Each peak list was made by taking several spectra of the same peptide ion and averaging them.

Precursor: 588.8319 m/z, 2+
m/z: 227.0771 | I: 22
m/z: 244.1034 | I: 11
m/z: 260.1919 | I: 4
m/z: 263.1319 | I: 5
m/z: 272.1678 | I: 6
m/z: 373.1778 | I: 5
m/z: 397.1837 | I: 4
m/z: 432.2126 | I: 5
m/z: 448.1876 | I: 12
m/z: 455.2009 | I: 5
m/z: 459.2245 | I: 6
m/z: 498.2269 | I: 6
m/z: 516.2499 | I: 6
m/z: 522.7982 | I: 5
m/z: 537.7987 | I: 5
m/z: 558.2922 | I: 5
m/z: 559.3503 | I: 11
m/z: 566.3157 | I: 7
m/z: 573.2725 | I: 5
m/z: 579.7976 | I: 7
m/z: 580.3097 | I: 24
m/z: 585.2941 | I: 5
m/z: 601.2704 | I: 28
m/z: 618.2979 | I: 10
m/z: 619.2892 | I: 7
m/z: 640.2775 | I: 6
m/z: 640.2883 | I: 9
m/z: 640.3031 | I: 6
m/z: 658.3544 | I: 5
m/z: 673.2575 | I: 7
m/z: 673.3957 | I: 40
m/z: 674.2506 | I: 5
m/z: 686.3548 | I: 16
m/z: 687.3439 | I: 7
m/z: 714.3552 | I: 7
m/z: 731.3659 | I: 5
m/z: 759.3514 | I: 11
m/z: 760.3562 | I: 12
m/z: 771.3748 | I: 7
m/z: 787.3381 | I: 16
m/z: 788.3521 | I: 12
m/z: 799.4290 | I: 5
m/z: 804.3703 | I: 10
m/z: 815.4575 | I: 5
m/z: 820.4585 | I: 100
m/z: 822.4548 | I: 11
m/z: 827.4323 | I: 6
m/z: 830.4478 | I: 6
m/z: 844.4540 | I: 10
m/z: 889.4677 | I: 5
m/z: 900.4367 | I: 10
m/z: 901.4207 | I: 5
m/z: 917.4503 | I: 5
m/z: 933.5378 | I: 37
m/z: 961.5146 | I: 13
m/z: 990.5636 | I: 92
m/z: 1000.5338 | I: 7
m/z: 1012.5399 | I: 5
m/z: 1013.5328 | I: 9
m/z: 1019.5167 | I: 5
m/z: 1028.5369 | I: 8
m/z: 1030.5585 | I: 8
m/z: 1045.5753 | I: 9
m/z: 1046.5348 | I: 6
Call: WGIFNWLIK
Match probability: 0.99
Bonds covered: 7 of 8
Peak annotations:
m/z: 227.0771 | I: 22 ?
m/z: 244.1034 | I: 11 b2
m/z: 260.1919 | I: 4 y2
m/z: 263.1319 | I: 5 ?
m/z: 272.1678 | I: 6 ?
m/z: 373.1778 | I: 5 ?
m/z: 397.1837 | I: 4 ?
m/z: 432.2126 | I: 5 internal-GIFN
m/z: 448.1876 | I: 12 internal-FNW
m/z: 455.2009 | I: 5 ?
m/z: 459.2245 | I: 6 ?
m/z: 498.2269 | I: 6 ?
m/z: 516.2499 | I: 6 ?
m/z: 522.7982 | I: 5 ?
m/z: 537.7987 | I: 5 ?
m/z: 558.2922 | I: 5 ?
m/z: 559.3503 | I: 11 y4
m/z: 566.3157 | I: 7 ?
m/z: 573.2725 | I: 5 ?
m/z: 579.7976 | I: 7 ?
m/z: 580.3097 | I: 24 parent-NH3(2+)
m/z: 585.2941 | I: 5 ?
m/z: 601.2704 | I: 28 b5-NH3
m/z: 618.2979 | I: 10 b5
m/z: 619.2892 | I: 7 ?
m/z: 640.2775 | I: 6 ?
m/z: 640.2883 | I: 9 ?
m/z: 640.3031 | I: 6 ?
m/z: 658.3544 | I: 5 ?
m/z: 673.2575 | I: 7 ?
m/z: 673.3957 | I: 40 y5
m/z: 674.2506 | I: 5 ?
m/z: 686.3548 | I: 16 ?
m/z: 687.3439 | I: 7 ?
m/z: 714.3552 | I: 7 ?
m/z: 731.3659 | I: 5 ?
m/z: 759.3514 | I: 11 ?
m/z: 760.3562 | I: 12 ?
m/z: 771.3748 | I: 7 ?
m/z: 787.3381 | I: 16 b6-NH3
m/z: 788.3521 | I: 12 b6-NH3 M+1
m/z: 799.4290 | I: 5 ?
m/z: 804.3703 | I: 10 b6
m/z: 815.4575 | I: 5 ?
m/z: 820.4585 | I: 100 y6
m/z: 822.4548 | I: 11 ?
m/z: 827.4323 | I: 6 ?
m/z: 830.4478 | I: 6 ?
m/z: 844.4540 | I: 10 ?
m/z: 889.4677 | I: 5 a7
m/z: 900.4367 | I: 10 b7-NH3
m/z: 901.4207 | I: 5 ?
m/z: 917.4503 | I: 5 b7
m/z: 933.5378 | I: 37 y7
m/z: 961.5146 | I: 13 ?
m/z: 990.5636 | I: 92 y8
m/z: 1000.5338 | I: 7 ?
m/z: 1012.5399 | I: 5 b8-H2O
m/z: 1013.5328 | I: 9 ?
m/z: 1019.5167 | I: 5 ?
m/z: 1028.5369 | I: 8 ?
m/z: 1030.5585 | I: 8 ?
m/z: 1045.5753 | I: 9 ?
m/z: 1046.5348 | I: 6 ?

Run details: This one is from Zea mays. The method of fragmentation was CID.